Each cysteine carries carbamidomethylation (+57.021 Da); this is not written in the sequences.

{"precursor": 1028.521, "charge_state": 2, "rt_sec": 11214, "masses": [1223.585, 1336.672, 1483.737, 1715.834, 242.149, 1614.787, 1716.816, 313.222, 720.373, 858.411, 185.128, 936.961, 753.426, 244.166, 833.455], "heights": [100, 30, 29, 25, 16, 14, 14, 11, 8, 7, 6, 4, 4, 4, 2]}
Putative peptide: ALGVTMFLPEEDRYSLSK
P(correct): 90%
Mods: none | Chemical formula: C92H146N22O29S | Calculated monoisotopic mass: 2055.0347 Da | Matched intensity: 88% | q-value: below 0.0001 | Protein match: ATP-dependent zinc metalloprotease FtsH (ftsH, Q88DV1) | Taxon: Pseudomonas putida | Measured neutral mass: 2055.027 Da | Order not shown by the fragments: A1-L2, P9-D12, R13-K18
What each peak is: 185.128 = b2, 242.149 = b3, 720.373 = b7, 753.426 = y6, 833.455 = b8, 858.411 = y14(2+), 1223.585 = y10, 1336.672 = y11, 1483.737 = y12, 1614.787 = y13, 1715.834 = y14

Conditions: The analysed material came from Pseudomonas putida KT2440. Sample conditions: strain: PaW85 (KT2440 isogenic); material: whole cells; genotype: rluA deletion; medium: M9 glucose + casamino acids; time: mid-log phase. Enzymatic digestion was performed using trypsin. Spectra were acquired on LTQ Orbitrap XL.